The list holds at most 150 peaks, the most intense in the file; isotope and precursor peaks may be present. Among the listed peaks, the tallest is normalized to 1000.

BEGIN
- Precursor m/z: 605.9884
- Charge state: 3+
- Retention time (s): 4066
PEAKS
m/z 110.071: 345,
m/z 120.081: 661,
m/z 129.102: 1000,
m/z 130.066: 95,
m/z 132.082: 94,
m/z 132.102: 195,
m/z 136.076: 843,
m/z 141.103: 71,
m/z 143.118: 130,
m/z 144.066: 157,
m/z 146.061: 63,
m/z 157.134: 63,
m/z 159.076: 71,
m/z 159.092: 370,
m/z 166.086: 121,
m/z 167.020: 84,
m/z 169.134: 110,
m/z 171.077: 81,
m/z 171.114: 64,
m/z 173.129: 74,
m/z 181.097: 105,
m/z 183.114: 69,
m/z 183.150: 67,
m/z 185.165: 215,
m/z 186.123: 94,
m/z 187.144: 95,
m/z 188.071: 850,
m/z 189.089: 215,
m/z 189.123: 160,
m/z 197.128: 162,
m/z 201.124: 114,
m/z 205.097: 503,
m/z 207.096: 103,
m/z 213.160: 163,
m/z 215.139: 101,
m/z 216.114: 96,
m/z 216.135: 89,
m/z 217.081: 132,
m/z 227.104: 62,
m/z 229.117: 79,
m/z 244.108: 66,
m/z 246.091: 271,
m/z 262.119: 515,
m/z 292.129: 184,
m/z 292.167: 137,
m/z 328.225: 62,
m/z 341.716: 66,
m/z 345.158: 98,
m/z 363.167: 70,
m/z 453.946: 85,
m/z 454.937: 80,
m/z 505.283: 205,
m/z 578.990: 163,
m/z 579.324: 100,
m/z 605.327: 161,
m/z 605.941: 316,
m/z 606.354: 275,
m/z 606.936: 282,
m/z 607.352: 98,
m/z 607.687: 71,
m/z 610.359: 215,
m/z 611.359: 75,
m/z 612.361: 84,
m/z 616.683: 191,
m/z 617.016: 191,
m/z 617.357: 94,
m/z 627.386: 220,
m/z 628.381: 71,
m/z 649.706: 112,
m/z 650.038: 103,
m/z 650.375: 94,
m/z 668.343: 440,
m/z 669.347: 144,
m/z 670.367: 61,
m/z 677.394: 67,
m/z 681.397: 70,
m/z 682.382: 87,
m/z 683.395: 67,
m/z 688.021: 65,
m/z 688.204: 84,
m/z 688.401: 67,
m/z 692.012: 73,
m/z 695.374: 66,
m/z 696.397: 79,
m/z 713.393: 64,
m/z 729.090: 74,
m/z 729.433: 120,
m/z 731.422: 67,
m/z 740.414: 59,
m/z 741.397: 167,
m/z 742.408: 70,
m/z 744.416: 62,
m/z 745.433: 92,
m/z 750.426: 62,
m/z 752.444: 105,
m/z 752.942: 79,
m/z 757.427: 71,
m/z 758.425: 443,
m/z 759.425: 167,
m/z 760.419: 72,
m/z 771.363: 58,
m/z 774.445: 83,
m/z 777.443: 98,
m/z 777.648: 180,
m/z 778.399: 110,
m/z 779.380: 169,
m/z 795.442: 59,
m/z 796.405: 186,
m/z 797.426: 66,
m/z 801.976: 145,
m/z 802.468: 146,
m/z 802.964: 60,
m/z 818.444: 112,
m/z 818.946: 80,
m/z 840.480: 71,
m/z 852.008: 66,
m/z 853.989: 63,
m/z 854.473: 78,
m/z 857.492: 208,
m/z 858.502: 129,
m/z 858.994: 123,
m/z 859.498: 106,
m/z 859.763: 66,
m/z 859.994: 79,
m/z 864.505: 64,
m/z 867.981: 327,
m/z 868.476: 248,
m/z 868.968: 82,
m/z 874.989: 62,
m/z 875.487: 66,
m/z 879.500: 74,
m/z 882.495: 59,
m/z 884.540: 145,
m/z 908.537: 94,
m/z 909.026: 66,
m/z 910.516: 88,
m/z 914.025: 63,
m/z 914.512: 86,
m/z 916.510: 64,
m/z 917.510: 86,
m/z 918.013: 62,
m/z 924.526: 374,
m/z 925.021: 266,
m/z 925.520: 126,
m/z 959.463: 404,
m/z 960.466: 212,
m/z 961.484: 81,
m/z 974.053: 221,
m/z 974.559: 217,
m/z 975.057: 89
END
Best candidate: SKLLANMVYQYKGMGL, probability 98%
Modifications: none
Chemical formula: C82H134N20O22S2
Error: +0.6 ppm
Matched intensity: 24%
Protein's organism: Homo sapiens
Neutral mass: 1814.943 Da
Order not fixed by the main ion series: S1-K2, L3-N6, K12-M14
Peaks accounted for: 132.10 -> y1, 136.08 -> imm(Y), 171.11 -> y2-H2O, 189.12 -> y2, 216.14 -> b2, 246.09 -> internal-GMG, 345.16 -> internal-NMV, 505.28 -> y5, 610.36 -> b6-NH3, 611.36 -> b6-NH3 13C, 627.39 -> b6, 668.34 -> y6, 669.35 -> y6 13C, 740.41 -> b7-H2O, 741.40 -> b7-NH3, 758.43 -> b7, 759.43 -> b7 13C, 779.38 -> y7-NH3, 796.41 -> y7, 857.49 -> b8, 858.50 -> b8 13C, 859.50 -> b8 13C2, 959.46 -> y8, 960.47 -> y8 13C

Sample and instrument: The study's record names Escherichia coli and Homo sapiens. Experimental condition: strain: A549; material: cells. Protease: none. Run on Orbitrap Exploris 480, fragmented with HCD.